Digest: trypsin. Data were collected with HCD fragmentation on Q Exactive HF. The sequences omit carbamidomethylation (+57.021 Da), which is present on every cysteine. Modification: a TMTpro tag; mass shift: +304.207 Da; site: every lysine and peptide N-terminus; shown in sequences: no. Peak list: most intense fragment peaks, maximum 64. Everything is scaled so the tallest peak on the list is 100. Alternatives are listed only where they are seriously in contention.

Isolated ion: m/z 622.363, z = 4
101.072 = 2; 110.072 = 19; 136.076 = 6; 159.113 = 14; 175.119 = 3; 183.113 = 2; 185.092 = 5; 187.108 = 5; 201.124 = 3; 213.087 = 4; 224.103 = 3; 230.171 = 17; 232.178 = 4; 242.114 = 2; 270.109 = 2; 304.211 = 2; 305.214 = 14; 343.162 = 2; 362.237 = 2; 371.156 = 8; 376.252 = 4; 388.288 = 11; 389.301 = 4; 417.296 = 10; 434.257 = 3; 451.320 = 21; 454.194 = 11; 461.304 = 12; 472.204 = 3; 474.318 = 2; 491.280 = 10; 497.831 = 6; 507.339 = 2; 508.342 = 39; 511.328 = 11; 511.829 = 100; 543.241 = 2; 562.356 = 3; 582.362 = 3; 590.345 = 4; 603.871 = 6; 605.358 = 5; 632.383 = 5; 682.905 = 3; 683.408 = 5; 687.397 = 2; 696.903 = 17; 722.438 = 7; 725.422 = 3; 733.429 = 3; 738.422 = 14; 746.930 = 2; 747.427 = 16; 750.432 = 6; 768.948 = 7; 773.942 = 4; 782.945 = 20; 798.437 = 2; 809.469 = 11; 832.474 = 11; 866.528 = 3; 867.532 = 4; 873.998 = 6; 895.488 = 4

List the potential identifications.
ADVKPSGETAISVDGK
Certainty: 99%
Other possibilities: none found

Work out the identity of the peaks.
ion	m/z
internal SV-28	159.113
internal IS-18	183.113
internal PS	185.092
internal SV	187.108
internal IS	201.124
internal PSG-18	224.103
internal PSG	242.114
whole tag	305.214
internal PSGE	371.156
b1	376.252
y1	451.320
internal PSGET	472.204
b2	491.280
y2	508.342
b4^2	511.829
internal PSGETA	543.241
a3	562.356
b3	590.345
b6^2	603.871
y3-18	605.358
b7^2	632.383
b8^2	696.903
y4	722.438
b9-18^2	738.422
b9^2	747.427
b10-18^2	773.942
b10^2	782.945
y5	809.469
b12-18^2	873.998

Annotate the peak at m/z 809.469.
That's y5 at m/z 809.469, in other words the last 5 residues (SVDGK), charge 1+.

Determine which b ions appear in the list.
b1, b2, b3, b4, b6, b7, b8, b9 and b10.

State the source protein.
Glyceraldehyde-3-phosphate dehydrogenase GAPA1, chloroplastic (GAPA1, P25856), residues 117 to 132 (not unique: other genes encoding it, 1).

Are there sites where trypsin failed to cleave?
Missed sites: 0.